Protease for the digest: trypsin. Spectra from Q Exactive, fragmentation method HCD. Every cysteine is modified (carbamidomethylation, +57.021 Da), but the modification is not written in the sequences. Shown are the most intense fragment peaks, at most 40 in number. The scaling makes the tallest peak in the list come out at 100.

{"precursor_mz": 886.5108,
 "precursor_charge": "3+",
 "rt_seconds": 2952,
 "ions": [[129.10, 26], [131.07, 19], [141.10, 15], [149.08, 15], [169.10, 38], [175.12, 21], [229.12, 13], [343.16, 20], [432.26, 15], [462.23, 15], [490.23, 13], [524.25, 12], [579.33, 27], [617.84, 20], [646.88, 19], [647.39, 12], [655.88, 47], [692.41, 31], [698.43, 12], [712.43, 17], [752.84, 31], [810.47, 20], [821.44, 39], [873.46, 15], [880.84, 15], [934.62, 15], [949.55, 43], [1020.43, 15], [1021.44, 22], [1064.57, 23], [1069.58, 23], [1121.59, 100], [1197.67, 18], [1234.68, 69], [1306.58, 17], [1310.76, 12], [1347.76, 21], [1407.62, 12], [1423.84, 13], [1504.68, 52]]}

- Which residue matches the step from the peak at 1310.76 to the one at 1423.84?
  The gap is 113.08, which matches leucine or isoleucine (L/I), residue mass 113.08.

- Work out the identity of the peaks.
  * 175.12 = y(1)
* 229.12 = b(2)
* 343.16 = b(3)
* 432.26 = y(4)
* 462.23 = a(4)
* 490.23 = b(4)
* 579.33 = y(5)
* 617.84 = y(11)²⁺
* 646.88 = b(11)-H2O²⁺
* 655.88 = b(11)²⁺
* 692.41 = y(6)
* 712.43 = b(12)²⁺
* 810.47 = y(21)³⁺
* 873.46 = b(7)
* 880.84 = p-NH3³⁺
* 949.55 = y(8)
* 1064.57 = y(9)
* 1069.58 = b(9)
* 1121.59 = y(10)
* 1197.67 = b(10)
* 1234.68 = y(11)
* 1310.76 = b(11)
* 1347.76 = y(12)
* 1423.84 = b(12)

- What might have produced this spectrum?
  - LDNFINRPVKLIIGDKEIFGISR (very high)